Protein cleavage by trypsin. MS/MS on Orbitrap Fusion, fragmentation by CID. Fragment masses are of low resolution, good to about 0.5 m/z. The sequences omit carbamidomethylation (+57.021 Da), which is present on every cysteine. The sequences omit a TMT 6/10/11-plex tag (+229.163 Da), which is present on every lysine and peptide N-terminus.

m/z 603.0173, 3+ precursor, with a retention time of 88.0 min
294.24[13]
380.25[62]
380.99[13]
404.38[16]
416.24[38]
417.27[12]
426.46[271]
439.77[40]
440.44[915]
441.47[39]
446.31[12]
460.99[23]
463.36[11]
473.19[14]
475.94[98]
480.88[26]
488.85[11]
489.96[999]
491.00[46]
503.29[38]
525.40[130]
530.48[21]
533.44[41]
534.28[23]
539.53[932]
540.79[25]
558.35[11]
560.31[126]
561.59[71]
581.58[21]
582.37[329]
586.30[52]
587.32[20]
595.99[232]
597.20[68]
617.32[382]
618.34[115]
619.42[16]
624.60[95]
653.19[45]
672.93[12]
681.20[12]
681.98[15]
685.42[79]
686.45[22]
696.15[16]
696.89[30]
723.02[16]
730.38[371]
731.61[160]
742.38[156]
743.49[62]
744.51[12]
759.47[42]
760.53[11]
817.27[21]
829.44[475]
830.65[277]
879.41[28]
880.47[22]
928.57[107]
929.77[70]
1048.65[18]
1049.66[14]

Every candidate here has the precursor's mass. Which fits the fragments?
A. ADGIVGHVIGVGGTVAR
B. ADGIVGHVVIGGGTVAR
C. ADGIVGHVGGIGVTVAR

It's B: ADGIVGHVVIGGGTVAR. Matched fragment ions of the b and y series: 21 for A, 24 for B and 17 for C.

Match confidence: confident
Ion assignments: 416.24 (b2) | 417.27 (b2 isotope) | 440.44 (b7 2+) | 480.88 (b8-H2O 2+) | 489.96 (b8 2+) | 503.29 (y5) | 533.44 (y11 2+) | 539.53 (b9 2+) | 560.31 (y6) | 586.30 (b4) | 587.32 (b4 isotope) | 595.99 (b10 2+) | 617.32 (y7) | 618.34 (y7 isotope) | 624.60 (b11 2+) | 685.42 (b5) | 686.45 (b5 isotope) | 730.38 (y8) | 742.38 (b6) | 743.49 (b6 isotope) | 829.44 (y9) | 879.41 (b7) | 928.57 (y10)